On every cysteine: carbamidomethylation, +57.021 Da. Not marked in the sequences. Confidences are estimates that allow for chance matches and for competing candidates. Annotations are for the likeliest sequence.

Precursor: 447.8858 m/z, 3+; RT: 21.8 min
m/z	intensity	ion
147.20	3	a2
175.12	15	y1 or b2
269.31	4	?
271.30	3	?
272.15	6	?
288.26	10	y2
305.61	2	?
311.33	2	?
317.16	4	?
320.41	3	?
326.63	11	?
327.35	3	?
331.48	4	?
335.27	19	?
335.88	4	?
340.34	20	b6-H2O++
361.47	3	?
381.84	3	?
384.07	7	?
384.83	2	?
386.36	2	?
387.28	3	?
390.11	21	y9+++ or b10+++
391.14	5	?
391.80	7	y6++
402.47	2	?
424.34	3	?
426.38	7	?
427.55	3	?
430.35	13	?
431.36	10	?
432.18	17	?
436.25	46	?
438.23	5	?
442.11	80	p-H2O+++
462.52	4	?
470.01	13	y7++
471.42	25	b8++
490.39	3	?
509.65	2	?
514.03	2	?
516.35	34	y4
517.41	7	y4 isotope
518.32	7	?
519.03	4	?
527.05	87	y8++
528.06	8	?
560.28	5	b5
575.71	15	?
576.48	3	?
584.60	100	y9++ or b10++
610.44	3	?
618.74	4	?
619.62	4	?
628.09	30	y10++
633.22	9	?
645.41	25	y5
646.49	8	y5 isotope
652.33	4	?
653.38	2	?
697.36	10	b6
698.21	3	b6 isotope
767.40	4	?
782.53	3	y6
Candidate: SSN(deam)NRHEDLLR
Estimated confidence: 60%
Competing matches: SSNN(deam)RHEDLLR, probability 35%
Localization is not certain.
Observed mass: 1340.636 Da

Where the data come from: Source organism: Arabidopsis thaliana. Conditions of this sample: material: recombinant phototropin2 protein; genotype: kinase-dead Phot2 (Phot2-DN). Cleaved with trypsin. The mass spectrometer used was LTQ Orbitrap, with CID as the fragmentation method. Low-resolution MS/MS; allow 0.5 m/z on fragment masses.